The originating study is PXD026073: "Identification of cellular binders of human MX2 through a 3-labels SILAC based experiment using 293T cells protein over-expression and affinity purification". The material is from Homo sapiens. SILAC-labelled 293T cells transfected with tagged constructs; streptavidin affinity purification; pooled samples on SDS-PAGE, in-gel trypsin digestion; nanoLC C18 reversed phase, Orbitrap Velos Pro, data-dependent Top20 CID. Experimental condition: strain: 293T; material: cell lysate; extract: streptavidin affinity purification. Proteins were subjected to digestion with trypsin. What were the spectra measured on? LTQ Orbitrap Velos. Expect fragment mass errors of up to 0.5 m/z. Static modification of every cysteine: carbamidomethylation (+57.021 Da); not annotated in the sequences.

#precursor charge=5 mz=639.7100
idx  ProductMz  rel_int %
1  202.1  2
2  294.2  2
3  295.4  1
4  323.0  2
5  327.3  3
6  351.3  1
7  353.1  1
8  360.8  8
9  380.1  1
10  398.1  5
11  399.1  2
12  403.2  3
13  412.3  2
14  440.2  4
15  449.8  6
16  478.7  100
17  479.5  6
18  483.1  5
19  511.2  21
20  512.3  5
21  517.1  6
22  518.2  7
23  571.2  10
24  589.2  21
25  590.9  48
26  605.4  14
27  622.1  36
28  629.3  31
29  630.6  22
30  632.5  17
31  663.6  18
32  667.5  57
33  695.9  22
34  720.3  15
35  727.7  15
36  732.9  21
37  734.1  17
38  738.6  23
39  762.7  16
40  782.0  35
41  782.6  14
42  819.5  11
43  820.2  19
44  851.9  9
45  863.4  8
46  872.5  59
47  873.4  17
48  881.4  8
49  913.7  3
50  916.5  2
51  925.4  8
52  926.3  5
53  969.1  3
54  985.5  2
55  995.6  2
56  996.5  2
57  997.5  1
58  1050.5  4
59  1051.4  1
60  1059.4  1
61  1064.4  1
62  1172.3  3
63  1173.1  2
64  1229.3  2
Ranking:
1. EDGNILGHKLEYNYN(deam)SHNVYIMADKQK	0.45
2. EDGNILGHKLEYN(deam)YNSHNVYIMADKQK	0.35
3. EDGNILGHKLEYNYNSHN(deam)VYIMADKQK	0.10
The fragments leave the site open.
Species: Aequorea victoria | Precursor neutral mass: 3193.514 Da
Peak annotations (best match): 872.5: b15-18^2+, 589.2: y5, 511.2: b5-18 or y13-18^3+, 720.3: y6, 605.4: y10^2+, 571.2: y5-18 or y14^3+, 851.9: y21^3+, 881.4: b15^2+, 925.4: b16^2+, 360.8: y6^2+, 518.2: y4, 517.1: y13^3+, 398.1: b4-18, 403.2: y3, 913.7: y15^2+, 996.5: y8, 997.5: y8 13C